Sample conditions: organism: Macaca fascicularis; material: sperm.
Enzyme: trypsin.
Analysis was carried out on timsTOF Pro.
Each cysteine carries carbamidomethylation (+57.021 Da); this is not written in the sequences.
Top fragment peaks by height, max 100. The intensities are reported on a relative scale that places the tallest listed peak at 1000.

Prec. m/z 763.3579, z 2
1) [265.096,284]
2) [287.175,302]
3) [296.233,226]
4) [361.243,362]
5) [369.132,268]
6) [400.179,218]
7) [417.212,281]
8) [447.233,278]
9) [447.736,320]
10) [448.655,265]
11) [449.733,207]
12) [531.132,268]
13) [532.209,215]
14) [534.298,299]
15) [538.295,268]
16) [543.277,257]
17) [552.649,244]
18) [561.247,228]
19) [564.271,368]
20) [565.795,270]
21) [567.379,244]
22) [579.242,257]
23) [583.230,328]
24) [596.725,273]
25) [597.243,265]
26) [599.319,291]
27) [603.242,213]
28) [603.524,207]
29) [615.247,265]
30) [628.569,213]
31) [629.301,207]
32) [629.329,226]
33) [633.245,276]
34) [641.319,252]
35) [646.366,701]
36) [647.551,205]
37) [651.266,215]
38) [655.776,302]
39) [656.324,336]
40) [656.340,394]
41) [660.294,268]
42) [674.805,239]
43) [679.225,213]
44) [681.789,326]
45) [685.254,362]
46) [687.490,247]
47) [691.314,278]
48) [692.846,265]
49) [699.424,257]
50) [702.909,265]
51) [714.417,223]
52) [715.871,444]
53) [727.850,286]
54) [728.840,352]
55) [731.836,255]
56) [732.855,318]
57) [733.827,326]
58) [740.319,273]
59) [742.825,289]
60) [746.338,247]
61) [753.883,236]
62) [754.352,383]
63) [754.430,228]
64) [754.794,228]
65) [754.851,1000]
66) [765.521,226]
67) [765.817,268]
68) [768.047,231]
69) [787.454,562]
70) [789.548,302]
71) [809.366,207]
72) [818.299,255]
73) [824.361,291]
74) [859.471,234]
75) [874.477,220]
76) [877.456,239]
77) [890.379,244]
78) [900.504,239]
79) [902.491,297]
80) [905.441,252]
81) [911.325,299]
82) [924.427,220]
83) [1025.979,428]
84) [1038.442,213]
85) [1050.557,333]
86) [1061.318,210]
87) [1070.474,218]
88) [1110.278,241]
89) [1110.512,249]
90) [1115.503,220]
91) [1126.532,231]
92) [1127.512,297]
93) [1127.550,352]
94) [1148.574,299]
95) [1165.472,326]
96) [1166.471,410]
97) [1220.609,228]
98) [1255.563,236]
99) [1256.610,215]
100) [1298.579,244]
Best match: unassigned
Precursor neutral mass: 1524.701 Da